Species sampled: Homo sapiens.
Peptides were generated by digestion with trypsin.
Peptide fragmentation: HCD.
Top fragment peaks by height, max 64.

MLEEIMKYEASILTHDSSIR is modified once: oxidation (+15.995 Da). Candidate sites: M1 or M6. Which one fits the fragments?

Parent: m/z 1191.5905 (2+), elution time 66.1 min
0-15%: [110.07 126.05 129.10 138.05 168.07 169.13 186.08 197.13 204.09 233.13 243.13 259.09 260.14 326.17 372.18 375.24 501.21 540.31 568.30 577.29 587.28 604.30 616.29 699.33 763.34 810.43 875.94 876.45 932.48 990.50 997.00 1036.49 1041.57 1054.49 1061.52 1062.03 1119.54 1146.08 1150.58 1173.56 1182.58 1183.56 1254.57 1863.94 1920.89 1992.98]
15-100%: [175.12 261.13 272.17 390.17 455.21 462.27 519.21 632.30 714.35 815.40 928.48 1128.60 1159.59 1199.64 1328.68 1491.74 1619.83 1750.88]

A modification at M1 accounts for b(2) at 261.13, b(4) at 519.21 and b(5) at 632.30, whereas one at M6 does not. The modification is placed on M1, which gives M[Oxidation]LEEIMKYEASILTHDSSIR.

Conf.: 0.99
Fragment annotation: 1159.59 p-64^2+; 1491.74 y(13); 462.27 y(4); 519.21 b(4); 1328.68 y(12); 928.48 y(8); 1199.64 y(11); 815.40 y(7); 1619.83 y(14); 1128.60 y(10); 261.13 b(2); 632.30 b(5); 1750.88 y(15); 455.21 b(4)-64; 390.17 b(3); 175.12 y(1); 714.35 y(6); 577.29 y(5); 1041.57 y(9); 233.13 a(2); 568.30 b(5)-64; 372.18 internal LEE; 1182.58 p-18^2+; 259.09 internal EE; 990.50 b(8)-64; 604.30 a(5); 876.45 y(15)^2+ iso1; 1061.52 y(18)^2+; 763.34 b(6); 699.33 b(6)-64; 326.17 b(3)-64; 875.94 y(15)^2+; 1054.49 b(8); 810.43 y(14)^2+; 260.14 internal MK; 997.00 y(17)^2+; 932.48 y(16)^2+; 197.13 b(2)-64; 1119.54 b(9)-64; 501.21 b(4)-18; 1920.89 b(16); 375.24 y(3); 1254.57 b(10); 1863.94 y(16); 1992.98 y(17); 110.07 imm H; 243.13 internal LE; 1036.49 b(8)-18